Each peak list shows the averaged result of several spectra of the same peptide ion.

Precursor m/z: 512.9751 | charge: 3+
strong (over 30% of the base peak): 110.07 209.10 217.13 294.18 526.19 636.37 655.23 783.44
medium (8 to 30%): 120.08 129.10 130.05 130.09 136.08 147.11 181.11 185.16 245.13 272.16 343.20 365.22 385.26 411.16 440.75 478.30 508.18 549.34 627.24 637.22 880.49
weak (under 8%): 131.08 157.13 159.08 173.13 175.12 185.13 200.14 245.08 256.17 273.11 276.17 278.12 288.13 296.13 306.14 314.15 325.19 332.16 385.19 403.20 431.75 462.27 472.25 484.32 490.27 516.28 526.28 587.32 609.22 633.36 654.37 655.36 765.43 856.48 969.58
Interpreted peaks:
- 175.12: y1
- 185.16: a2
- 385.26: y3
- 484.32: y4
- 654.37: y11-NH3 2+
- 856.48: y7
- 969.58: y8
Rank 1: VLQNLLDEKVPIR [90%]
Matched intensity: 4%; Bonds covered: 5 of 12; From protein: Flagellar biosynthesis protein FlhA (flhA, P76298); Residues the ladder does not order: V1-L5, D7-K9, P11-I12

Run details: The sample was taken from Escherichia coli. Which fragmentation method? HCD.